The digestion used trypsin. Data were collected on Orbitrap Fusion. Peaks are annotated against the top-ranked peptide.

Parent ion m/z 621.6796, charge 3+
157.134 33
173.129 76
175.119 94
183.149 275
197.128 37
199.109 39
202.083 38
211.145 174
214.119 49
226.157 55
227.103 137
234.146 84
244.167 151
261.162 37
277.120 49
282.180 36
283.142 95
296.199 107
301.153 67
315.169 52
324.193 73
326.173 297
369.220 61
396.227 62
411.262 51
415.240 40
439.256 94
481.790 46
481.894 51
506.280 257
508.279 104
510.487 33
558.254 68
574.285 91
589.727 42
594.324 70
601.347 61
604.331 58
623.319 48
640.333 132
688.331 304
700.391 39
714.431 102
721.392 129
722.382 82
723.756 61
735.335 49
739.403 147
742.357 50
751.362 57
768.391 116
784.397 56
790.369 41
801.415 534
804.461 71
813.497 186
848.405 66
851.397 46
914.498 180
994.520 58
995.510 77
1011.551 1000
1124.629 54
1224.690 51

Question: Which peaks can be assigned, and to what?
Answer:
244.17: y2
574.29: y5
688.33: y6
801.42: y7
914.50: y8
1011.55: y9
506.28: y9²⁺
1124.63: y10
214.12: b2
301.15: b3
640.33: b6
739.40: b7
226.16: y2-H2O
994.52: y9-NH3
283.14: b3-H2O
396.23: b4-H2O
721.39: b7-H2O
722.38: b7-NH3
183.15: LP-CO internal
199.11: PE-CO internal
202.08: NS internal
211.15: LP internal
227.10: PE internal
315.17: NSL internal
326.17: PEV internal
439.26: LPEV internal

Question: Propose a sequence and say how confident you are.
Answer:
1) VNSLPEVLPILNSNEPK	0.99

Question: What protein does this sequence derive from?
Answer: Integrin alpha-6 (A0A8D0U0F9), residues 636 to 652 (not unique: other genes encoding it, 34).